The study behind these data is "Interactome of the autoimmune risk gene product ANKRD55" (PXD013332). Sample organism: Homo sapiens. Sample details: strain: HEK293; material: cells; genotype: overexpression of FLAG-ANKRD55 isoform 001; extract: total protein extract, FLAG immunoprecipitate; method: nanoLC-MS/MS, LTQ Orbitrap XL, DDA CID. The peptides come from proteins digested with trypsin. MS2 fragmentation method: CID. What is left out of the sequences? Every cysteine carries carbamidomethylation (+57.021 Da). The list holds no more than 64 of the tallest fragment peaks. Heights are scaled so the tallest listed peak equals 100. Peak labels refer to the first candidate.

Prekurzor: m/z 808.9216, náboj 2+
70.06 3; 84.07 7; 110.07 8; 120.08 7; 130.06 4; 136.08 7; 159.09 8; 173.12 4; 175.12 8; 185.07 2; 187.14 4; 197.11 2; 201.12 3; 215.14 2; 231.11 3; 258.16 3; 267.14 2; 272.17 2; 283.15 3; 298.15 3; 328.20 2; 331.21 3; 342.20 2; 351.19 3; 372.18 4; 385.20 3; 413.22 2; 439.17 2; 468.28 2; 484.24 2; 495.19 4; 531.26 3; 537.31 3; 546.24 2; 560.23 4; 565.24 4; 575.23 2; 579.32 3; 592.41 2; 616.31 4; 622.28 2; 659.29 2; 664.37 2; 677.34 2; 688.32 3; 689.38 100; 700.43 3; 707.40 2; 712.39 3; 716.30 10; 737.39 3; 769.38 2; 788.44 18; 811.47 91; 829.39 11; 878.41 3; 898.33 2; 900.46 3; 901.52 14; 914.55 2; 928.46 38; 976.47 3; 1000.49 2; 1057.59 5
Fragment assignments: none made
Putative peptide: no confident match
Measured neutral mass: 1615.829 Da